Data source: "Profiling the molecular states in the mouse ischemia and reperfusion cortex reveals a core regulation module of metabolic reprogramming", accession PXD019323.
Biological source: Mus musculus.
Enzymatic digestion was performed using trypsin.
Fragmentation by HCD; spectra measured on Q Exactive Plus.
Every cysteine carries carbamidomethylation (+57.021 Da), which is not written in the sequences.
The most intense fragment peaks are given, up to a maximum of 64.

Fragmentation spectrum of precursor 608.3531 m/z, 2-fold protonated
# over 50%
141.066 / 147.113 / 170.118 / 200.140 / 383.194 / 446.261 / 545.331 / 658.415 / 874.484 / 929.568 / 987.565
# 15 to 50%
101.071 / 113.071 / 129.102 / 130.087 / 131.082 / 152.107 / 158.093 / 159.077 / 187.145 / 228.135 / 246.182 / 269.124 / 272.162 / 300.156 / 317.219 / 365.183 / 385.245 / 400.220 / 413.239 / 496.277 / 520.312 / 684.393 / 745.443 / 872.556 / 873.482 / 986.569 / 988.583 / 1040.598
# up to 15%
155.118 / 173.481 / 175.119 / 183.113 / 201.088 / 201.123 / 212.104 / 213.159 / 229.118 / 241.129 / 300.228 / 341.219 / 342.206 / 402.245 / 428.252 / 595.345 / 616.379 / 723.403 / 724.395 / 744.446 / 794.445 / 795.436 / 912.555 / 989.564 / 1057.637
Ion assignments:
y1: 147.113
y2: 246.182
y3: 317.219
y4: 446.261
y5: 545.331
y6: 658.415
y8: 929.568
y9: 1057.637
b2: 159.077
y1-H2O: 129.102
y1-NH3: 130.087
y4-H2O: 428.252
y9-NH3: 1040.598
y9-H2O^2: 520.312
b2-H2O: 141.066
b3-H2O: 269.124
a2: 131.082
int. EA: 201.088
int. VE-CO: 201.123
int. IV: 213.159
int. VE: 229.118
int. GK(+86.04): 272.162
int. VEA: 300.156
int. IVE: 342.206
int. GK(+86.04)I: 385.245
int. QGK(+86.04): 400.220
int. IVEA: 413.239
imm Q: 101.071
Candidates, best first:
  GTQGK(+86.04)IVEAVK 90%
Chemical formula: C53H94N14O18; Precursor mass error: +3.8 ppm; Share of listed intensity explained: 57%; Backbone bonds with an ion: 8 of 10; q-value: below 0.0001; Precursor neutral mass: 1214.692 Da